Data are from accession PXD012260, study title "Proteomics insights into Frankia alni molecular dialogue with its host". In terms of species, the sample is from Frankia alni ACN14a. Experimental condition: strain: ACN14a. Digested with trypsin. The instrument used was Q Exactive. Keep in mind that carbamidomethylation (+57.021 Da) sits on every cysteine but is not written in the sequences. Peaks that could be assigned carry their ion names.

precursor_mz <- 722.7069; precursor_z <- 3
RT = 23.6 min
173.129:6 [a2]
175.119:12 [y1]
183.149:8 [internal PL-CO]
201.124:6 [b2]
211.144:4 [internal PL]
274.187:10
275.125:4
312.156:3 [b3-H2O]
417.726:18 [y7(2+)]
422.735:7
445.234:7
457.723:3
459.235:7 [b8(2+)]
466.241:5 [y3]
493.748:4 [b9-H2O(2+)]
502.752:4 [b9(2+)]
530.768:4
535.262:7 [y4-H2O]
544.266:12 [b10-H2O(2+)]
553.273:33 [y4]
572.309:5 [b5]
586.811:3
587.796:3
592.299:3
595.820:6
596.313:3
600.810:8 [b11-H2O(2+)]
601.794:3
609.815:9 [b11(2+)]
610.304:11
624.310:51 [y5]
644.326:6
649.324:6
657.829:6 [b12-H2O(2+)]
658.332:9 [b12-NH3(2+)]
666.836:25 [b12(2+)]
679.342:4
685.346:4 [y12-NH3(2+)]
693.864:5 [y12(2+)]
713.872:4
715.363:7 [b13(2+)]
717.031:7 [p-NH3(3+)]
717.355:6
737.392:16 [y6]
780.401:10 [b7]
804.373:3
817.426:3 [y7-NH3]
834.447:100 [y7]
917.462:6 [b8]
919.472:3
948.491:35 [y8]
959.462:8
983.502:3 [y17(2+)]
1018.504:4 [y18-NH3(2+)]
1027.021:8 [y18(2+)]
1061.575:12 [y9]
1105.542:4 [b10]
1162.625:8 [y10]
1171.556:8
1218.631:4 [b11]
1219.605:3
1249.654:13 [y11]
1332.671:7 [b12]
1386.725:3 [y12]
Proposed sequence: ISEKNHAHSTLNPLASYQR
Est. probability: 0.99
Chemical formula: C93H148N30O30 | Calculated monoisotopic mass: 2165.0978 Da | Mass error: +0.5 ppm | Bond coverage: 14 of 18 | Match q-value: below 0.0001 | Protein match: Thiolase, lipid-transfer protein (FRAAL3848, Q0RJ24) | Location: 177-195 | Protein's organism: Frankia alni